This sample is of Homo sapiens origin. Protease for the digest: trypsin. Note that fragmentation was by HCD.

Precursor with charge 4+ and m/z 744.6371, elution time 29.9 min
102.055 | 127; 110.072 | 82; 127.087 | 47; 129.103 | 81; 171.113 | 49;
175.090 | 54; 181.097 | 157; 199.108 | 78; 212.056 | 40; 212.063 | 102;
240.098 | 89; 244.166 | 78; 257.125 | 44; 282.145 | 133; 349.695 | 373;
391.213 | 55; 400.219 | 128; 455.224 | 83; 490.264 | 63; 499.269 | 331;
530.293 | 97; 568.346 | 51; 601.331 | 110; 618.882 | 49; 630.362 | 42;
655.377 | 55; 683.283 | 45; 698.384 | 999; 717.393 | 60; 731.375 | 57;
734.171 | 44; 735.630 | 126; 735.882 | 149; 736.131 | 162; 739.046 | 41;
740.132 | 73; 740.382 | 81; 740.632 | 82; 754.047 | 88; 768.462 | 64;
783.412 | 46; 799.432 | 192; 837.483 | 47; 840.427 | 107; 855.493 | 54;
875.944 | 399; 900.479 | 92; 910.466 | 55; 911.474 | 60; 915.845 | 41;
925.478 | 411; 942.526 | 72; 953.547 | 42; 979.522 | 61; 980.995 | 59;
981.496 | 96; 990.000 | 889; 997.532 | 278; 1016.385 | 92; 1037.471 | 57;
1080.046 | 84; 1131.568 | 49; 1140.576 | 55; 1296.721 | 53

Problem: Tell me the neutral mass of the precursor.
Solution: That works out to 2974.519 Da: (m/z − 1.00728) × 4.

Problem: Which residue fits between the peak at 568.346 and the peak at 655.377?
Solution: A gap of 87.031 fits serine (S), residue mass 87.032.

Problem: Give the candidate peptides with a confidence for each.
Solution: KPVATASLSSPSAVHMDAVEPTTPASQAPK, 0.99

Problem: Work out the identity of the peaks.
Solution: 102.055 imm(E) | 110.072 imm(H) | 129.103 y1-H2O | 171.113 internal VA | 181.097 internal PT-H2O | 199.108 internal PT | 244.166 y2 | 349.695 y7(2+) | 391.213 y8-H2O(2+) | 400.219 y8(2+) | 455.224 internal PASQA | 490.264 y10-H2O(2+) | 499.269 y10(2+) | 530.293 y5 | 568.346 b6 | 601.331 y6 | 655.377 b7 | 698.384 y7 | 717.393 b15(2+) | 740.132 prec-H2O(4+) | 740.382 prec-NH3(4+) | 740.632 prec-NH3(4+) isotope | 768.462 b8 | 799.432 y8 | 837.483 b9-H2O | 840.427 b17(2+) | 855.493 b9 | 875.944 b18(2+) | 900.479 y9 | 925.478 b19(2+) | 942.526 b10 | 979.522 y10-H2O | 980.995 b20-H2O(2+) | 981.496 b20-NH3(2+) | 990.000 b20(2+) | 997.532 y10 | 1080.046 b22-H2O(2+) | 1296.721 b14

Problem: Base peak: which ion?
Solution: The ion y7 accounts for m/z 698.384: the last 7 residues (PASQAPK), charge 1+.

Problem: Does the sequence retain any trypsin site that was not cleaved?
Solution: No.

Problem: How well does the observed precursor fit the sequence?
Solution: The error is +4.1 ppm relative to the theoretical m/z of 744.6340.